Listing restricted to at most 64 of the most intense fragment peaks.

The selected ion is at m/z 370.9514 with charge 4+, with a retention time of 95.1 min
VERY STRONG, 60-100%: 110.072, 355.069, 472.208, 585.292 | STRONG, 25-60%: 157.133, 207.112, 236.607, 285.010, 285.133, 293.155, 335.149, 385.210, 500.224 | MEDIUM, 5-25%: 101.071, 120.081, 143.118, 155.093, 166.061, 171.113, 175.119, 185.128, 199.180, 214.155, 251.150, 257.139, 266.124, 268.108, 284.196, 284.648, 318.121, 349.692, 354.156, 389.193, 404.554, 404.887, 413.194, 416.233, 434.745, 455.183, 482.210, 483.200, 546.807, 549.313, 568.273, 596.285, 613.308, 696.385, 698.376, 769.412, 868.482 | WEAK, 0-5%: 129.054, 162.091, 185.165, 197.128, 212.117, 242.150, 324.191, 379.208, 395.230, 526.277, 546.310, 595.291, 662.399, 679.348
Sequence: SFHQLVALLHC[Carbamidomethyl]R [0.99]
Chemical formula: C66H105N21O16S; Calculated mass: 1479.7769 Da; Error: -0.3 ppm; Bonds covered: 9 of 11; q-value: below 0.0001; Observed mass: 1479.776 Da; Residues the ladder does not order: S1-F2, H3-Q4
Marked peaks: [(472.208, "y3"), (585.292, "y4"), (110.072, "Imm-H"), (236.607, "y3²⁺"), (385.210, "y6²⁺"), (335.149, "y2"), (157.133, "internal AL-CO"), (207.112, "a2"), (500.224, "b4"), (285.133, "internal FH"), (769.412, "y6"), (698.376, "y5"), (349.692, "y5²⁺"), (120.081, "Imm-F"), (185.128, "internal AL"), (266.124, "internal HQ"), (175.119, "y1"), (416.233, "y10³⁺"), (354.156, "b3-H2O"), (613.308, "b5"), (413.194, "internal FHQ"), (171.113, "internal VA"), (143.118, "internal VA-CO"), (455.183, "y3-NH3"), (434.745, "y7²⁺"), (868.482, "y7"), (546.807, "y9-NH3²⁺"), (257.139, "internal FH-CO"), (251.150, "internal LH"), (284.196, "internal LVA"), (318.121, "y2-NH3"), (101.071, "Imm-Q"), (214.155, "internal QL-CO"), (483.200, "b4-NH3"), (596.285, "b5-NH3"), (482.210, "b4-H2O"), (526.277, "internal FHQL"), (379.208, "internal HQL"), (242.150, "internal QL")]

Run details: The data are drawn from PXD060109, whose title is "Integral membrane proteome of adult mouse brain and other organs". In terms of species, the sample is from Mus musculus. Conditions of this sample: genotype: wild type; material: forebrain; extract: integral membrane fraction (carbonate-extracted); time: adult. Digestion of the proteins employed trypsin.